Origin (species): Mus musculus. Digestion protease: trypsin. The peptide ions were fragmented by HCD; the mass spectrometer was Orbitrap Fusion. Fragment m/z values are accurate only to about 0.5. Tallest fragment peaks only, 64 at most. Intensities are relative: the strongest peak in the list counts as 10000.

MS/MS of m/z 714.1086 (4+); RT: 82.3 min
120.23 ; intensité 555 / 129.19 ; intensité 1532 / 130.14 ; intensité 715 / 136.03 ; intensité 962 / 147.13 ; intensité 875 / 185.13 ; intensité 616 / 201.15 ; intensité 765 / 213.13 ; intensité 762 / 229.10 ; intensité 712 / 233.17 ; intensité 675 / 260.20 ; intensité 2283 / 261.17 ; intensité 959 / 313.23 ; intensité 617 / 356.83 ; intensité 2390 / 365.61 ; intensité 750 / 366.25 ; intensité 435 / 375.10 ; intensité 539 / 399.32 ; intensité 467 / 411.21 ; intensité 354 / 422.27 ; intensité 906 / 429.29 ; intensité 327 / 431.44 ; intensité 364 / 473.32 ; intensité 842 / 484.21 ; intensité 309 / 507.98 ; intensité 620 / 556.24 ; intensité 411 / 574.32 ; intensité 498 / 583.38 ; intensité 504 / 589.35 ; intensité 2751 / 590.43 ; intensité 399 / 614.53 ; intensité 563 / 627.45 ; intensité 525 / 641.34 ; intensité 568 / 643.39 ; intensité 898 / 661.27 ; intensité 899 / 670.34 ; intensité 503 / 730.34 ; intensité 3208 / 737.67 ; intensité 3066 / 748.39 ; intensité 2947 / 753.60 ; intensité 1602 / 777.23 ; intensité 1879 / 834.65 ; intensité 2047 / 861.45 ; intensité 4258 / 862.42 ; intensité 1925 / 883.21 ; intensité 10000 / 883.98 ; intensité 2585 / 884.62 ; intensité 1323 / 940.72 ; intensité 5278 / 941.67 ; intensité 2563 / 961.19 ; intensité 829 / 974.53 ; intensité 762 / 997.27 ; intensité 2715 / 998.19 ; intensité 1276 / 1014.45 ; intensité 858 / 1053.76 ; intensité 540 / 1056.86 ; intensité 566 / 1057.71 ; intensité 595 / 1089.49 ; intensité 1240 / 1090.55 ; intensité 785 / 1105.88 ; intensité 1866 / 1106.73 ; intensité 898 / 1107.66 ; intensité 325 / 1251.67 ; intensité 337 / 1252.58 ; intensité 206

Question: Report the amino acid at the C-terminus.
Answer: K (lysine).

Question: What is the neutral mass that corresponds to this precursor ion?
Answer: 2852.405 Da, where the mass equals 4 times (m/z − 1.00728).

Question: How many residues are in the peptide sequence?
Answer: It contains 26 residues.

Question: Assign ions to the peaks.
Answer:
147.13 → y1 +K
260.20 → y2 +L
1251.67 → y10
777.23 → y13(2+) +TSL
834.65 → y14(2+) +D
883.21 → y15(2+) +P
589.35 → y15(3+)
940.72 → y16(2+) +D
997.27 → y17(2+) +I
1053.76 → y18(2+) +L
473.32 → b5
574.32 → b6 +T
661.27 → b7 +S
861.45 → b9 +SL
431.44 → b9(2+)
974.53 → b10 +I
1089.49 → b11 +D
556.24 → b6-18
730.34 → b8-18
129.19 → a1 or y1-18
748.39 → b8 or y6-18
136.03 → imm(Y)
862.42 → b9+i
1090.55 → b11+i
1252.58 → y10+i

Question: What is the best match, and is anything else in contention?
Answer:
1. RGSGDTSSLIDPDTSLSELRDIYDLK (prob. 99%)

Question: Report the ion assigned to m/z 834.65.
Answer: The peak at m/z 834.65 is assigned to y14(2+), which represents the last 14 residues (DTSLSELRDIYDLK), charge 2+.

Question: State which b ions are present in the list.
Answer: b5, b6, b7, b9, b10 and b11.